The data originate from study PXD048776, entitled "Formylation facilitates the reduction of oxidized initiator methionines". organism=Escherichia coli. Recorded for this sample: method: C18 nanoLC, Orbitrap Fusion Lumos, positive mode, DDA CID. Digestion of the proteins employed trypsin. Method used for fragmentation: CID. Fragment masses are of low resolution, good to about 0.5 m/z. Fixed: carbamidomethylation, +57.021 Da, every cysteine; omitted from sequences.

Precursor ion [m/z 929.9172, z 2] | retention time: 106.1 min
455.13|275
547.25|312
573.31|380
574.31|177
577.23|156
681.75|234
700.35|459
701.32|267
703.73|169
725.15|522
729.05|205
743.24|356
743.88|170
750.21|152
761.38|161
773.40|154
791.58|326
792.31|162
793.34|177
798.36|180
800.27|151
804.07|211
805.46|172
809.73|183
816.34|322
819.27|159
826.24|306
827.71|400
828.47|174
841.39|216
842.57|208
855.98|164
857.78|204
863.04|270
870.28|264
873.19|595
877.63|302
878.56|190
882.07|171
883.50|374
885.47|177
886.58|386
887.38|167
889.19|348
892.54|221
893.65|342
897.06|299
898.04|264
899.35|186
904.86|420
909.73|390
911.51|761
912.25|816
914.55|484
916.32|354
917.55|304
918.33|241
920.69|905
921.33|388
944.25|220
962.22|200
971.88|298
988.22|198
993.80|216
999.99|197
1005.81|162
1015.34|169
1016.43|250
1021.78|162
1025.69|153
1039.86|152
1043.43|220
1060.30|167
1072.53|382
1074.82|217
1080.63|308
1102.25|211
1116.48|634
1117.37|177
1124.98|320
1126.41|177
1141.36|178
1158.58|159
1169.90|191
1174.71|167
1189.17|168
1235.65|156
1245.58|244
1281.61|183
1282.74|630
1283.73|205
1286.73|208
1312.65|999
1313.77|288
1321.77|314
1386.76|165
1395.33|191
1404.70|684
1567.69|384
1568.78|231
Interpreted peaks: y11 at 1312.65, precursor-H2O++ at 920.69, b13 at 1404.70, y9 at 1116.48, b14 at 1567.69, b7 at 743.24, y6 at 816.34, b5 at 547.25, y11 iso1 at 1313.77, y3 at 455.13, y5 at 701.32, b14 iso1 at 1568.78, b10 at 1043.43, y6-H2O at 798.36, y9 iso1 at 1117.37, y8 at 1015.34, b11 at 1158.58
Candidates:
1) WSDGTPVTAQDFVYSW (almost certain)
Calculated monoisotopic mass: 1857.8210 Da; Precursor error: -0.6 ppm; Backbone bonds with an ion: 7 of 15; Protein match: Periplasmic oligopeptide-binding protein OppA (oppA, P23843); Species: Escherichia coli; Measured neutral mass: 1857.820 Da; Specificity: one end was not made by the enzyme; Residues the ladder does not order: W1-T5, P6-V7, A9-Q10, F12-V13, S15-W16